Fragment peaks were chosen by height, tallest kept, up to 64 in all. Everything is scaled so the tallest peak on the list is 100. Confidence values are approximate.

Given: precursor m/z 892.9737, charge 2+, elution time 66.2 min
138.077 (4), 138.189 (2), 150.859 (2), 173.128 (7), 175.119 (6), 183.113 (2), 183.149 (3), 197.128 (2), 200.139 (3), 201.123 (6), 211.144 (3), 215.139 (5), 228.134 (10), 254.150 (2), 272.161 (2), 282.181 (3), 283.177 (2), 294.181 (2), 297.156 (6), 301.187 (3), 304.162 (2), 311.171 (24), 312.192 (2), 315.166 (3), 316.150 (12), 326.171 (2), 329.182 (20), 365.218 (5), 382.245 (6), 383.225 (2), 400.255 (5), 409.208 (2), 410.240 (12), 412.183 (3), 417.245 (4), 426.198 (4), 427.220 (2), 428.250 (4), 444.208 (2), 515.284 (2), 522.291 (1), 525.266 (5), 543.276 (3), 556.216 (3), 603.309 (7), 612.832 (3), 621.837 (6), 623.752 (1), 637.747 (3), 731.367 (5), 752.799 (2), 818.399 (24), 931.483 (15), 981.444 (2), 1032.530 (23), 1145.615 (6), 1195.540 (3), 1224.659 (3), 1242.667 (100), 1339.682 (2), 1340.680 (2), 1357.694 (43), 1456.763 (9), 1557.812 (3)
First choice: GGITVDPLTLSQGELER [99%]
Mods: none
Monoisotopic mass: 1783.9316 Da
Precursor neutral mass: 1783.933 Da
Stretches of unproven order: G1-I3, G13-E14
Annotated peaks: 173.13 = internal TV-CO, 175.12 = y1, 183.11 = internal TV-H2O, 183.15 = internal PL-CO, 197.13 = internal IT-H2O, 200.14 = a3, 201.12 = internal TV, 211.14 = internal PL, 215.14 = internal IT, 228.13 = b3, 254.15 = internal GIT-H2O, 272.16 = internal GIT, 294.18 = internal PLT-H2O, 301.19 = a4, 304.16 = y2, 311.17 = b4-H2O, 312.19 = internal PLT, 316.15 = internal TVD, 326.17 = internal DPL, 329.18 = b4, 400.26 = a5, 410.24 = b5-H2O, 417.25 = y3, 427.22 = internal DPLT, 428.25 = b5, 515.28 = a6, 525.27 = b6-H2O, 543.28 = b6, 603.31 = y5, 612.83 = y11-H2O++, 621.84 = y11++, 731.37 = y6, 818.40 = y7, 931.48 = y8, 1032.53 = y9, 1145.62 = y10, 1224.66 = y11-H2O, 1242.67 = y11, 1339.68 = y12-H2O, 1340.68 = y12-H2O isotope, 1357.69 = y12, 1456.76 = y13, 1557.81 = y14

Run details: Digested with trypsin. Precursors were fragmented using HCD; instrument: Orbitrap Exploris 480.